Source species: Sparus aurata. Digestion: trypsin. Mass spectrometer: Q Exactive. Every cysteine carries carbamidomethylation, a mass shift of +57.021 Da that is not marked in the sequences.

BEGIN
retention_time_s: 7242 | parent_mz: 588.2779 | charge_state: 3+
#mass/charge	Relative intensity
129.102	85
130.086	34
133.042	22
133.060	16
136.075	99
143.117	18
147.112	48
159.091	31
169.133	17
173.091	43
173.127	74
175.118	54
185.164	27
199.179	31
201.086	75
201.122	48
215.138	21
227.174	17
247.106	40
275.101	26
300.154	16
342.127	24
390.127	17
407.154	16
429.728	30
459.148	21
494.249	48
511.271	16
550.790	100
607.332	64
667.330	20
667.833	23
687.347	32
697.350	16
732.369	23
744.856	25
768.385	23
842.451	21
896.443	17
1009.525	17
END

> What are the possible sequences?
(pyro)-QYDCLLEAVRENNR
Certainty: very high, 99%

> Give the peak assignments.
550.790 y_9++, 136.075 imm Y, 607.332 y_10++, 175.118 y_1, 494.249 y_8++, 247.106 a_2, 687.347 y_11++, 429.728 y_7++, 275.101 b_2, 744.856 y_12++, 133.042 imm C(cam), 390.127 b_3, 300.154 internal EAV

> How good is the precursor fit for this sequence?
Referenced to the computed m/z of 588.2774, the error is +0.8 ppm.